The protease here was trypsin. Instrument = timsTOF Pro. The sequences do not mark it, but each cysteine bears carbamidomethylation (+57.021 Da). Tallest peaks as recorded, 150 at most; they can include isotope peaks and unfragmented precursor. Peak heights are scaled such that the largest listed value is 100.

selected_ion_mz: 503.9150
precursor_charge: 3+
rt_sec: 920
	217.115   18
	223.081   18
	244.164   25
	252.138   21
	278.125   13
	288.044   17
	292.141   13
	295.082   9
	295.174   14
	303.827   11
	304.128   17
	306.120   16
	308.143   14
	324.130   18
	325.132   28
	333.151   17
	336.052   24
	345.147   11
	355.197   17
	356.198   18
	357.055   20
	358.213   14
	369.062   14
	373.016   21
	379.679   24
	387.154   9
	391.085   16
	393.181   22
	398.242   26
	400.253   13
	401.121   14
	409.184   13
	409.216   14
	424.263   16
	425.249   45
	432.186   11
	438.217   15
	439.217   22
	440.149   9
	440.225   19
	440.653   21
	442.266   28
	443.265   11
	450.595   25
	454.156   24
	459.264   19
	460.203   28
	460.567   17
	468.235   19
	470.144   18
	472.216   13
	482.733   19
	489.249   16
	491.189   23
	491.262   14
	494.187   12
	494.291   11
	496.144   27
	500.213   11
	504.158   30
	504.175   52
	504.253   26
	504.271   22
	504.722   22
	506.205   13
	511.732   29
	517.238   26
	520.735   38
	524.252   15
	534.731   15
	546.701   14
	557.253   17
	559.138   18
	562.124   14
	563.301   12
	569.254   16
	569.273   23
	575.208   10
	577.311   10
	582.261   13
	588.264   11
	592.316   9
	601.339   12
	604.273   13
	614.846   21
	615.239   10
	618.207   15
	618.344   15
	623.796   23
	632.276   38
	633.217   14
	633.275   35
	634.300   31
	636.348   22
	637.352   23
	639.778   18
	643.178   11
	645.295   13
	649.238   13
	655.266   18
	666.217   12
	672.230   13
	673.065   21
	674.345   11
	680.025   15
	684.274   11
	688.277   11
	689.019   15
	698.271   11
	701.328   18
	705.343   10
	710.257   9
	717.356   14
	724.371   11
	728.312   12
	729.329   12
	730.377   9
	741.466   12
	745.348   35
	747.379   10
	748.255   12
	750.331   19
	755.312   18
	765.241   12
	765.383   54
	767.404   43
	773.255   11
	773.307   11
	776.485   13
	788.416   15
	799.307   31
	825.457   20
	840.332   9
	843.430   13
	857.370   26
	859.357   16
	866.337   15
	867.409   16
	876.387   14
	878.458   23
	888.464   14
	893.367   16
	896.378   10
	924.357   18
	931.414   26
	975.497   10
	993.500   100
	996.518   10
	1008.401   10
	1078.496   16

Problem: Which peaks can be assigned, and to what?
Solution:
y2 244.164
y4 442.266
y6 636.348
y7 765.383
y8 878.458
y9 993.500
b4 517.238
b5 632.276
b6 745.348
b8 931.414
b9++ 534.731
y4-H2O 424.263
y6-H2O 618.344
y7-H2O 747.379
y9-H2O 975.497
b4-NH3 500.213
b5-NH3 615.239
b6-NH3 728.312
b7-NH3 857.370
a4 489.249
a5 604.273
a6 717.356
internal-GHP 292.141
internal-EGH-H2O 306.120
internal-EGH 324.130
internal-IDCD 504.175

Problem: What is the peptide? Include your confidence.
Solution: KIDCDLEGHPTPK
Assignment confidence: almost certain, 99%

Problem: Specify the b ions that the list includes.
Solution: b4, b5, b6, b8 and b9.

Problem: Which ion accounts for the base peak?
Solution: For m/z 993.500, the assignment is y9: the last 9 residues (DLEGHPTPK), charge 1+.

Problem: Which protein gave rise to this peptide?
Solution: Transketolase (A0A8C2AFC8, Cyprinus carpio), residues 109 to 121; the same sequence is also encoded elsewhere (other genes: 13).